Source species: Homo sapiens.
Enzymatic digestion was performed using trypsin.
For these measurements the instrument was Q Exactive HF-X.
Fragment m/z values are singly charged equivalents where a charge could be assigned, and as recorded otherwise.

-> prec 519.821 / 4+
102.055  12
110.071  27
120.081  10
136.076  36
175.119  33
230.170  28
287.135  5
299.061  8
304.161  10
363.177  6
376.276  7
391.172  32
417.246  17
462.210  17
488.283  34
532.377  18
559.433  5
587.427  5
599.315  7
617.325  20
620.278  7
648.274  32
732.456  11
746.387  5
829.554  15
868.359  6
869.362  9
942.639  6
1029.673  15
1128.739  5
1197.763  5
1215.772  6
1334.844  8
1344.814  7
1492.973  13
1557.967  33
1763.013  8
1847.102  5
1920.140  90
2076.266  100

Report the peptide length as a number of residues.
12 residues long.

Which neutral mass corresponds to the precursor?
2075.255 Da, obtained as 4 × (m/z − 1.00728).

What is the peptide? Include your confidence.
(+229.16)-K(+229.16)IEISVSEAEK(+229.16)R (very high, 99%)

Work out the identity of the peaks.
102.055 = immonium E, 175.119 = y1, 230.170 = tag ion, 532.377 = y2, 559.433 = a1, 587.427 = b1, 732.456 = y4, 829.554 = b3, 942.639 = b4, 1029.673 = b5, 1128.739 = b6, 1197.763 = b7-H2O, 1215.772 = b7, 1344.814 = b8, 2076.266 = precursor